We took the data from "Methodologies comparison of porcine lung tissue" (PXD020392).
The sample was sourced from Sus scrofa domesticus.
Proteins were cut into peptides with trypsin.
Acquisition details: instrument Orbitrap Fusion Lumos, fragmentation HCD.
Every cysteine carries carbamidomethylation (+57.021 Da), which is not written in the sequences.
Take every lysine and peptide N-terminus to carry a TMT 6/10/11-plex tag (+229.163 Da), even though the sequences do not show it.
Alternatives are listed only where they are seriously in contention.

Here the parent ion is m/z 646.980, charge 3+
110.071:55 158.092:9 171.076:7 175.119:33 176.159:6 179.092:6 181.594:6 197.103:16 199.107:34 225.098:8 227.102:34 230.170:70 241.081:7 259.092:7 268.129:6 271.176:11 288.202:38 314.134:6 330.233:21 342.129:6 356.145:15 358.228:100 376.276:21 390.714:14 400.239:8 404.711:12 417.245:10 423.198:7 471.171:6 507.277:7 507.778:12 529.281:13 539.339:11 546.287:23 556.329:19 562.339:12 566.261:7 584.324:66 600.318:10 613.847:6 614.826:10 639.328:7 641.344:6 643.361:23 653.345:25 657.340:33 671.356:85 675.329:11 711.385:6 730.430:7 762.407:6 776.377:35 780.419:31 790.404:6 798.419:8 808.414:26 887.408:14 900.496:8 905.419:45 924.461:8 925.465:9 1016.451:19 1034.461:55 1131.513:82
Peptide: QPESHPEETEEELR, confident
Modified residues: only the fixed ones
Elemental formula: C78[13C]4H128N21[15N]O32
Bond coverage: 12 of 13
Assignments:
175.119	y1 +R
288.202	y2 +L
417.245	y3 +E
546.287	y4 +E
675.329	y5 +E
776.377	y6 +T
905.419	y7 +E
1034.461	y8 +E
1131.513	y9 +P
566.261	y9++
358.228	b1 +Q
584.324	b3 +PE
671.356	b4 +S
808.414	b5 +H
404.711	b5++
158.092	y1-NH3
271.176	y2-NH3
887.408	y7-H2O
1016.451	y8-H2O
653.345	b4-H2O
790.404	b5-H2O
330.233	a1
556.329	a3
643.361	a4
780.419	a5
197.103	internal SH-CO
199.107	internal PE-CO
225.098	internal SH
227.102	internal PE
241.081	internal EE-H2O
259.092	internal EE
314.134	internal PES
356.145	internal PEE
110.071	H immonium
230.170	intact tag